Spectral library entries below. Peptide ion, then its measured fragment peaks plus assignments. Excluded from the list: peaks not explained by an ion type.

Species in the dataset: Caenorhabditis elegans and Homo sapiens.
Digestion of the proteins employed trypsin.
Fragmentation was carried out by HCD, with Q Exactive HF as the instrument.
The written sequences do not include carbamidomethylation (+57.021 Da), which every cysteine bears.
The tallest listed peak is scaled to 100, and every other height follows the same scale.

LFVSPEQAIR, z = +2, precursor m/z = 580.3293
-----
[84.045:13] Imm-E-H2O
[86.097:100] Imm-L/I
[101.071:10] Imm-Q
[102.055:15] Imm-E
[120.081:54] Imm-F
[158.093:3] y(1)-NH3
[175.119:26] y(1)
[233.165:56] a(2)
[261.160:38] b(2)
[357.202:15] y(6)²⁺
[400.720:3] y(7)²⁺
[450.248:3] y(8)²⁺
[487.300:9] y(4)
[616.341:4] y(5)
[713.397:26] y(6)
[800.426:31] y(7)
[899.496:29] y(8)
[1046.567:3] y(9)
-----
Confidence in the match: firm, 99%

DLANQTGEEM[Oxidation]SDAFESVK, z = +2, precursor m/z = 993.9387
-----
[147.113:39] y(1)
[186.088:12] int. AN
[187.106:11] int. SV
[201.124:89] a(2)
[229.118:100] b(2)
[243.108:36] int. NQ
[246.181:18] y(2)
[282.145:13] b(3)-H2O
[300.157:47] b(3)
[314.144:13] int. ANQ
[333.214:34] y(3)
[414.200:21] b(4)
[462.255:33] y(4)
[525.231:10] b(5)-NH3
[542.257:15] b(5)
[609.323:32] y(5)
[680.359:31] y(6)
[795.395:16] y(7)
[882.420:29] y(8)
[1029.445:13] y(9)
[1094.502:24] y(10)-CH4SO
[1158.491:25] y(10)
[1344.545:41] y(12)
[1445.601:34] y(13)
-----
Confidence in the match: firm, 99%

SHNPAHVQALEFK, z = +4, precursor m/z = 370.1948
-----
[102.056:18] Imm-E
[110.072:67] Imm-H
[120.081:69] Imm-F
[129.102:94] y(1)-H2O
[130.087:76] y(1)-NH3
[147.113:100] y(1)
[157.134:20] int. AL-CO
[185.129:16] int. AL
[197.104:8] a(2)
[200.104:4] int. QA
[203.111:7] y(3)-H2O²⁺
[212.104:6] int. NP
[215.139:5] int. LE-CO
[225.098:87] b(2)
[228.135:6] int. VQ
[237.135:7] int. HV
[243.134:6] int. LE
[249.124:21] int. EF-CO
[276.170:5] y(2)-H2O
[277.118:4] int. EF
[283.142:6] int. NPA
[294.181:48] y(2)
[306.155:7] int. PAH
[322.649:76] b(6)²⁺
[339.141:24] b(3)
[365.193:4] int. HVQ
[372.183:38] b(7)²⁺
[405.214:79] y(3)-H2O
[420.200:7] int. HNPA
[423.223:18] y(3)
[436.213:76] b(8)²⁺
[463.219:10] b(9)-NH3²⁺
[471.730:22] b(9)²⁺
[507.232:25] b(5)
[519.269:4] b(10)-H2O²⁺
[533.283:5] int. PAHVQ
[536.307:8] y(4)
[604.325:5] int. PAHVQA
[616.296:6] a(6)
[644.290:22] b(6)
[743.358:13] b(7)
-----
Confidence in the match: firm, 99%

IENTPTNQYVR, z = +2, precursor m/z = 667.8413
-----
[101.071:9] Imm-Q
[102.055:10] Imm-E
[136.076:20] Imm-Y
[175.119:36] y(1)
[215.139:46] a(2)
[243.134:46] b(2)
[274.187:8] y(2)
[357.177:13] b(3)
[430.228:4] y(7)-H2O²⁺
[437.250:8] y(3)
[439.232:29] y(7)²⁺
[441.211:5] int. PTNQ
[458.226:5] b(4)
[480.750:9] y(8)-H2O²⁺
[537.775:6] y(9)-H2O²⁺
[538.264:5] y(9)-NH3²⁺
[565.315:8] y(4)
[679.352:9] y(5)
[780.400:9] y(6)
[860.428:6] y(7)-NH3
[877.454:100] y(7)
[978.501:14] y(8)
[1074.531:5] y(9)-H2O
[1075.518:5] y(9)-NH3
[1092.545:33] y(9)
[1221.579:9] y(10)
-----
Confidence in the match: firm, 99%